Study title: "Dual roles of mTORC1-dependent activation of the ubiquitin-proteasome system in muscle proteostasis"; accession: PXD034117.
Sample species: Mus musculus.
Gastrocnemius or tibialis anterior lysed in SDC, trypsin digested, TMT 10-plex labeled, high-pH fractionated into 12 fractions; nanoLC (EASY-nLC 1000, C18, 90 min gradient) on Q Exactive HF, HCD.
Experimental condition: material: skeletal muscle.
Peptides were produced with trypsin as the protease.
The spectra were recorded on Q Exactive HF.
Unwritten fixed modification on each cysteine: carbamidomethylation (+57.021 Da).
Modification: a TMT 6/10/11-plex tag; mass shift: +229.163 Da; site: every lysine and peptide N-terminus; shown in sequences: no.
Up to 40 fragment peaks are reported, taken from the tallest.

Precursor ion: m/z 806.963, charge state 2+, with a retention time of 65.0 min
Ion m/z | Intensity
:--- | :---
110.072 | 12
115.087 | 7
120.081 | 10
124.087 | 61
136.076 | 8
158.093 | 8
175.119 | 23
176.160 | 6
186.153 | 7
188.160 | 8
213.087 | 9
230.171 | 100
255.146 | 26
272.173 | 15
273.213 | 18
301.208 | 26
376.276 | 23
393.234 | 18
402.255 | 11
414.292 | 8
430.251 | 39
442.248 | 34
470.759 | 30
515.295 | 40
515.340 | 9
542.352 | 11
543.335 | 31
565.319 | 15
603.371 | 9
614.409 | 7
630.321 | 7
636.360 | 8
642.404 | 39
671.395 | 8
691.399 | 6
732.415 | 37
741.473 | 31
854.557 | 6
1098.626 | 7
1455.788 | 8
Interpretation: AELVVIEDAATPR (0.99)
Modified residues: only the fixed ones
Chemical formula: C68[13C]4H122N17[15N]O23
Matched intensity: 56%
Backbone bonds with an ion: 10 of 12
Protein match: Paralemmin-1 (Palm, Q9Z0P4)
Position in protein: 325-337
Taxon: Mus musculus
Order not fixed by the main ion series: A9-T11
Annotation:
ion	m/z
cleaved tag	230.171
y5	515.295
b4	642.404
b2	430.251
b3	543.335
b5	741.473
b1	301.208
y2-NH3	255.146
y1	175.119
a1	273.213
y2	272.173
a2	402.255
a3	515.340
y1-NH3	158.093
a4	614.409
y6	630.321
b8	1098.626
b6	854.557